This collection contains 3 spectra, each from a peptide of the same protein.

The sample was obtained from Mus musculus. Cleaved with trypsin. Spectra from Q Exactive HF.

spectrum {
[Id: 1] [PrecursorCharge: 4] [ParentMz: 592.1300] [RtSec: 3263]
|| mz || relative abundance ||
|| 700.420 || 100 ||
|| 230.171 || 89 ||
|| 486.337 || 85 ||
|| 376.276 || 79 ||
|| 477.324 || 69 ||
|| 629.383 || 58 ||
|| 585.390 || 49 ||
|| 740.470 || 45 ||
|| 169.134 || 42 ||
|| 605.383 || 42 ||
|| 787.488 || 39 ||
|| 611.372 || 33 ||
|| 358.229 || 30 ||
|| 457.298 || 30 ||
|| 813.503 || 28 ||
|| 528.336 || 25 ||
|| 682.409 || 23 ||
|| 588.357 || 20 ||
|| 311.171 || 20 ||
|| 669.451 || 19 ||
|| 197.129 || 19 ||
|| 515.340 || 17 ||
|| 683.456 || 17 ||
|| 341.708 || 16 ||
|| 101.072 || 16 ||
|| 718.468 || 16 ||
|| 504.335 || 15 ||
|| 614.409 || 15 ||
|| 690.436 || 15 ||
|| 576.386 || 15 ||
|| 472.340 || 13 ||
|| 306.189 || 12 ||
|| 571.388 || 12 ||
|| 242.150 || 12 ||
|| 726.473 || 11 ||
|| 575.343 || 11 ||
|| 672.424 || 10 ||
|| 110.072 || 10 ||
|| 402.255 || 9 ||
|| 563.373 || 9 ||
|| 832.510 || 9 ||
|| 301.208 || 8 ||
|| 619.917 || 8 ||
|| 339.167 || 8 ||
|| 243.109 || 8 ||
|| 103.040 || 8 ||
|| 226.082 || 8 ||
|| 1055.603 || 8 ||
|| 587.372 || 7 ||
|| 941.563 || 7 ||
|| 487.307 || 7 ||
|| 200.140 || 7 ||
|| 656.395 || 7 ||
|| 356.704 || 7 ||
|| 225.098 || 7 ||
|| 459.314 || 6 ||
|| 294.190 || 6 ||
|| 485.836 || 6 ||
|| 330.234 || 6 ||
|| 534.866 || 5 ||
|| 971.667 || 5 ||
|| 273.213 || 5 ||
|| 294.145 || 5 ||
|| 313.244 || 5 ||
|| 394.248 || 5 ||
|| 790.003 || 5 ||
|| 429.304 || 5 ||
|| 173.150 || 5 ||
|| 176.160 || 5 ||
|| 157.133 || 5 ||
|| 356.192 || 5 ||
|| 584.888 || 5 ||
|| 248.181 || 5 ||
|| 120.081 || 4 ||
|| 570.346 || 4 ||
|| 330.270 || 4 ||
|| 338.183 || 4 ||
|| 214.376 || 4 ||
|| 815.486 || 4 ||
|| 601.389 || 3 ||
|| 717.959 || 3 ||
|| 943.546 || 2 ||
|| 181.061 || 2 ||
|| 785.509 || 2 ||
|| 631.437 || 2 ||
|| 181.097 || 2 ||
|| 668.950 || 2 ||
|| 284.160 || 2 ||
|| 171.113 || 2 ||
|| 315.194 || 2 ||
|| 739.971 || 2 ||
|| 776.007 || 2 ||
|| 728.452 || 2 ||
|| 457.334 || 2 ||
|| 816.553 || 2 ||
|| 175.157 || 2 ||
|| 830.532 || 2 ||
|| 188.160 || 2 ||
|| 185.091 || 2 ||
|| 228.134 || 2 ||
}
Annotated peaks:
376.276: y1
504.335: y2
690.436: y4
787.488: y5
394.248: y5++
301.208: b1
402.255: b2
515.340: b3
614.409: b4
971.667: b5
486.337: b5++
534.866: b6++
585.390: b7++
740.470: b10++
790.003: b11++
487.307: y2-NH3
672.424: y4-H2O
576.386: b7-H2O++
273.213: a1
284.160: internal PVS
311.171: internal PVN
101.072: immonium Q
230.171: tag ion
ID: (tmt)-ATLVK(tmt)PTPVNVPVSQK(tmt)
Estimated confidence: confident, 99%
Could also be: -
Another precursor seems to contribute: (tmt)-QVATALQNLQTK(tmt)/3 at m/z 591.69, with b2 457.298, y2 477.324, b3 528.336, y3 605.383, b4 629.383, b5 700.420, y4 718.468, b6 813.503, y5 832.510, b7 941.563, b8 1055.603

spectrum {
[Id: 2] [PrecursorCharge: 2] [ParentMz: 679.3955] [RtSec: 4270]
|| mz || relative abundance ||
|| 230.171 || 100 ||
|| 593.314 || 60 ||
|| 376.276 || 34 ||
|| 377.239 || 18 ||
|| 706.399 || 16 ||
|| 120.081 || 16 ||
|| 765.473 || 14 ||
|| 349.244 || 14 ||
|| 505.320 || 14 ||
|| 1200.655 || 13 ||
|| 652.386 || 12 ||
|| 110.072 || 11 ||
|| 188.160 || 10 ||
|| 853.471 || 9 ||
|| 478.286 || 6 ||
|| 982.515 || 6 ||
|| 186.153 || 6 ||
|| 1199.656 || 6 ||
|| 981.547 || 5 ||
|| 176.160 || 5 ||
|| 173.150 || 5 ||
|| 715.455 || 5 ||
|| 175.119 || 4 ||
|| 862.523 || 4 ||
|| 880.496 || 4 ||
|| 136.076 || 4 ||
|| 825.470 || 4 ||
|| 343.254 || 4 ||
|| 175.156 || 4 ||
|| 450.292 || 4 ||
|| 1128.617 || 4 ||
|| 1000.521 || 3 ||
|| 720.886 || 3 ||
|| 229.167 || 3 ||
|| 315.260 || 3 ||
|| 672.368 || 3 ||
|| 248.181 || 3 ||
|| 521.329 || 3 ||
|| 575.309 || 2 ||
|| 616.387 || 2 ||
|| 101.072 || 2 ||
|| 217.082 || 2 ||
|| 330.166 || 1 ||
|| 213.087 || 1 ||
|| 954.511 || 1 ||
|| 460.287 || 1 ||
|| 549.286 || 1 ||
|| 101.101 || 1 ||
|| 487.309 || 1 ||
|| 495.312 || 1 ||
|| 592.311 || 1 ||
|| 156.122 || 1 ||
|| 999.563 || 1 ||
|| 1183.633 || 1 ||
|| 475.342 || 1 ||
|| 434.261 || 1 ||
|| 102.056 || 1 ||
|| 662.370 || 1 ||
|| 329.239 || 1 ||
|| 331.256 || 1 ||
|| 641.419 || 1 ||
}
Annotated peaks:
376.276: y1
505.320: y2
652.386: y3
765.473: y4
880.496: y5
981.547: y6
377.239: b1
478.286: b2
593.314: b3
706.399: b4
853.471: b5
982.515: b6
487.309: y2-H2O
575.309: b3-H2O
349.244: a1
450.292: a2
825.470: a5
954.511: a6
217.082: internal TD
330.166: internal TDL
102.056: immonium E
120.081: immonium F
230.171: tag ion
ID: (tmt)-FTDLFEK(tmt)
Estimated confidence: confident, 99%
Could also be: -

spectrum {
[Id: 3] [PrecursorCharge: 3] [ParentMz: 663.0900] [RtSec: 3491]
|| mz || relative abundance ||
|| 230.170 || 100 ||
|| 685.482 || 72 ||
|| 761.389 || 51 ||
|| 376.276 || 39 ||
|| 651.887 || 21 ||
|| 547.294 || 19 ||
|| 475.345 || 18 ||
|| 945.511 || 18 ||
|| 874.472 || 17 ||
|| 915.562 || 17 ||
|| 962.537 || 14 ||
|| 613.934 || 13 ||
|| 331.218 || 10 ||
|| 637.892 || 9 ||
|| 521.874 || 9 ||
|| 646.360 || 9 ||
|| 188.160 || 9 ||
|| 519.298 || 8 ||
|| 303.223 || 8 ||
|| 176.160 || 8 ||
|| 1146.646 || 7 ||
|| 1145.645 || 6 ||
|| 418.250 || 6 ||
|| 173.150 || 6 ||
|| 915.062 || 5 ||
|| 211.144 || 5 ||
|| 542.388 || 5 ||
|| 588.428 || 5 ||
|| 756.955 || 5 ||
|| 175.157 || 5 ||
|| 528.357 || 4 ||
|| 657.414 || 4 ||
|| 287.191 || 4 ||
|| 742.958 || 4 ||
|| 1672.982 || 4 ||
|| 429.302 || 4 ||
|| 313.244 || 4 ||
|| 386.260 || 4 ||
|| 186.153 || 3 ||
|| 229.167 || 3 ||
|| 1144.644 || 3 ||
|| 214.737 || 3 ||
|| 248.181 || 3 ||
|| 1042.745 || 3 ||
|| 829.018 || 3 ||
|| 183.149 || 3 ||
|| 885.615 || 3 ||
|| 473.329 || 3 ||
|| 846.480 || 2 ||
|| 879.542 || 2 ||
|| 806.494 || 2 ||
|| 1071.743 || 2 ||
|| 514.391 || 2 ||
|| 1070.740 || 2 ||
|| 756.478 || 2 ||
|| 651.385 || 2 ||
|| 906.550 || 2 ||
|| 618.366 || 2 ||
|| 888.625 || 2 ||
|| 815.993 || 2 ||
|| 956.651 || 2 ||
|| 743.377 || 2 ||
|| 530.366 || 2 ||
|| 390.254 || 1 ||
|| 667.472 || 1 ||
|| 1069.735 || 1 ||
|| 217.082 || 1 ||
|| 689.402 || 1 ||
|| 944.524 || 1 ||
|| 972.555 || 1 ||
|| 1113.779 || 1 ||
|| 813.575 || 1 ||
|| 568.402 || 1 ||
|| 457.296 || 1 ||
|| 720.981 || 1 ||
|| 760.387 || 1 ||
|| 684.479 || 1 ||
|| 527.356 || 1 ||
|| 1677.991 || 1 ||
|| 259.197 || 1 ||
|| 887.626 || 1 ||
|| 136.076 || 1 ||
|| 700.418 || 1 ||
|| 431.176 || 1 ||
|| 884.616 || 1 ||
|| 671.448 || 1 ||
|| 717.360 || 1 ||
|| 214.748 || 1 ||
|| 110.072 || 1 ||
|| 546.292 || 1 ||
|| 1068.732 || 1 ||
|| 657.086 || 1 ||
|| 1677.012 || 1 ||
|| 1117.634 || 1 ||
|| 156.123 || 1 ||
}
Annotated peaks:
376.276: y1
475.345: y2
588.428: y3
685.482: y4
1042.745: y5
521.874: y5++
1113.779: y6
613.934: y7++
671.448: y8++
720.981: y9++
829.018: y11++
331.218: b1
418.250: b2
547.294: b3
646.360: b4
761.389: b5
874.472: b6
945.511: b7
651.887: b8++
700.418: b9++
756.955: b10++
806.494: b11++
667.472: y4-H2O
743.377: b5-H2O
303.223: a1
390.254: a2
519.298: a3
618.366: a4
846.480: a6
657.086: prec-H2O+++
657.414: prec-NH3+++
183.149: internal PL-CO
211.144: internal PL
217.082: internal SE
429.302: internal AK(tmt)
431.176: internal SEVD
542.388: internal LAK(tmt)
568.402: internal K(tmt)PL
230.170: tag ion
ID: (tmt)-TSEVDLAK(tmt)PLVK(tmt)
Estimated confidence: confident, 99%
Could also be: -

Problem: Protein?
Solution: Programmed cell death 6-interacting protein (Pdcd6ip, Q9WU78).

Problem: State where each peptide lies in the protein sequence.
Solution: TSEVDLAKPLVK (12-23), ATLVKPTPVNVPVSQK (335-350), FTDLFEK (351-357).

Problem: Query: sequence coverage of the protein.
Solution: 35 of its 869 residues (4%).